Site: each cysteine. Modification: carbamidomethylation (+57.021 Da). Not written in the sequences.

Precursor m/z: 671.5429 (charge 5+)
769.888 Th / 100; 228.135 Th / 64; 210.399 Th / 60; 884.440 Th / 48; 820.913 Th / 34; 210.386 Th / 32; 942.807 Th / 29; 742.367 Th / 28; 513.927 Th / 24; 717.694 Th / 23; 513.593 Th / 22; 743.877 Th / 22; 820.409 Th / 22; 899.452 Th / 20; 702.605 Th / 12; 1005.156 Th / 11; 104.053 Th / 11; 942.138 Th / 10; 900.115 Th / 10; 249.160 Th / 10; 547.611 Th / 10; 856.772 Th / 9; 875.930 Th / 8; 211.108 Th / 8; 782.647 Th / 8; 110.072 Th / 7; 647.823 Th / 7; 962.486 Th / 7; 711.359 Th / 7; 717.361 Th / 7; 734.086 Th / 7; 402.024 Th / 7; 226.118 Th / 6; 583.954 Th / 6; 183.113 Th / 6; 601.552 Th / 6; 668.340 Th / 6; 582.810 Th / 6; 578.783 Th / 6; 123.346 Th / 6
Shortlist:
* LNLGMQEYRVPQGVQTPFMTHQEHSIRR with an M+1 precursor - moderate
Measured neutral mass: 3352.678 Da (M+1 peak)
Annotated peaks:
104.05	imm M
110.07	imm H
211.11	b2-NH3
226.12	internal PQ
228.14	b2
513.59	y12+++
513.93	y12+++ isotope
647.82	y10++
743.88	b13++
769.89	y12++
820.41	y13++
820.91	y13++ isotope
875.93	y14-NH3++
884.44	y14++
899.45	y22+++
942.14	y23+++
962.49	y16++

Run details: Species sampled: Homo sapiens. Sample conditions: strain: U2OS; material: cells; method: Q Exactive HF; fraction: F6. For digestion, trypsin was used. Ions fragmented via HCD.